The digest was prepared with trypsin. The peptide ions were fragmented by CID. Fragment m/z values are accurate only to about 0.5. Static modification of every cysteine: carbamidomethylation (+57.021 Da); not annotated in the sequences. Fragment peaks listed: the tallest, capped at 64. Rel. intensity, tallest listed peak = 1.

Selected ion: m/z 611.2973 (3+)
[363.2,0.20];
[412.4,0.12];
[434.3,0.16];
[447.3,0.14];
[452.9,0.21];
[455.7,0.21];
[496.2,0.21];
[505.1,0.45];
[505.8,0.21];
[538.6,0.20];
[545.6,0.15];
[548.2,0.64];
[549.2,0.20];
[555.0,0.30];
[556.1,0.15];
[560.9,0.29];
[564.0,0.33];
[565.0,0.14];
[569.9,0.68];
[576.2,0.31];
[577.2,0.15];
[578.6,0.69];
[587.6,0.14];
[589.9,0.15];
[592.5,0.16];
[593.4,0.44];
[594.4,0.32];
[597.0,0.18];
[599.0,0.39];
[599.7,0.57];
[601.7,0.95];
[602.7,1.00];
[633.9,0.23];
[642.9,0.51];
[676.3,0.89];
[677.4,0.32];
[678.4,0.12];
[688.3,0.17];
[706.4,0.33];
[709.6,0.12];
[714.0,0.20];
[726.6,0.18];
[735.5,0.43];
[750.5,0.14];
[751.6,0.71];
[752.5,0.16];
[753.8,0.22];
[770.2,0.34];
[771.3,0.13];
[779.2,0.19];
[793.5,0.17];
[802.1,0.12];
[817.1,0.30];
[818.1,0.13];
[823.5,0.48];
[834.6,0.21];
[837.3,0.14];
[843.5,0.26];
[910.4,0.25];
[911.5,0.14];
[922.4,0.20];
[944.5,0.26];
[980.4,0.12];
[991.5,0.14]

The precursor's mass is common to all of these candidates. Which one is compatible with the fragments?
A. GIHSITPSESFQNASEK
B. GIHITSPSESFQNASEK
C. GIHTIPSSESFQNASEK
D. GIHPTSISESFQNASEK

Result: D, GIHPTSISESFQNASEK. The b and y ion matches total 18 for A, 18 for B, 18 for C and 21 for D.

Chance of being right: 0.99
Explained peaks: 676.3 = y6, 642.9 = b12²⁺, 823.5 = y7, 505.1 = b10²⁺, 593.4 = b6, 735.5 = b14²⁺, 564.0 = y10²⁺, 706.4 = b7, 677.4 = y6+i, 843.5 = b16²⁺, 910.4 = y8, 834.6 = b16-H2O²⁺, 452.9 = b9-H2O²⁺, 363.2 = y3, 922.4 = b9, 779.2 = b15²⁺, 726.6 = b14-H2O²⁺, 793.5 = b8, 434.3 = y4, 991.5 = b10-H2O, 911.5 = y8+i, 412.4 = y7²⁺